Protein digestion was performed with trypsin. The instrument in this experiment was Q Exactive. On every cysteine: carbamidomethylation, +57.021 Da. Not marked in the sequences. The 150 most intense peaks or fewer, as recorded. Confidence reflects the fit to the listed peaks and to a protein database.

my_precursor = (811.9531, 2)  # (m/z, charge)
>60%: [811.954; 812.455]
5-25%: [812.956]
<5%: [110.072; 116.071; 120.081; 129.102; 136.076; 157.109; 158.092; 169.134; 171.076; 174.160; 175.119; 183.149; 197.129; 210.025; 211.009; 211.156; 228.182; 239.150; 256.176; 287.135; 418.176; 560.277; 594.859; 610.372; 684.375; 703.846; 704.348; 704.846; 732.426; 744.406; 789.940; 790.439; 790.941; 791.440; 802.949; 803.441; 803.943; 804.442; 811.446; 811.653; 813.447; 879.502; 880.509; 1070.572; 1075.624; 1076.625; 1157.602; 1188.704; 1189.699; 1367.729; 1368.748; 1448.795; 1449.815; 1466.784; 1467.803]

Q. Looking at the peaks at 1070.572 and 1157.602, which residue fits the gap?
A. The residue mass of serine (S) is 87.032, which matches the gap of 87.030.

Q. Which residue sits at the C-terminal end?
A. It is arginine (R).

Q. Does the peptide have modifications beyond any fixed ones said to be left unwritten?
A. Negative.

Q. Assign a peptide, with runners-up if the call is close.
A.
* RVPISGPATPVLMER | secure

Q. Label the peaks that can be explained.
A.
812.455 → p++ iso1
811.954 → p++
812.956 → p++ iso2
803.441 → p-NH3++
803.943 → p-NH3++ iso1
175.119 → y1
1367.729 → y13
1448.795 → b14
804.442 → p-NH3++ iso2
256.176 → b2
802.949 → p-H2O++
157.109 → y1-H2O
1157.602 → y11
879.502 → b9
1466.784 → y14
1188.704 → b12
684.375 → y13++
1075.624 → b11
197.129 → int(VP)
228.182 → a2
239.150 → b2-NH3
418.176 → y3-NH3
169.134 → int(VP-CO)
744.406 → y6
287.135 → y2-NH3
1076.625 → b11 iso1
1189.699 → b12 iso1
1070.572 → y10
594.859 → b12++
880.509 → b9 iso1
610.372 → b6
158.092 → y1-NH3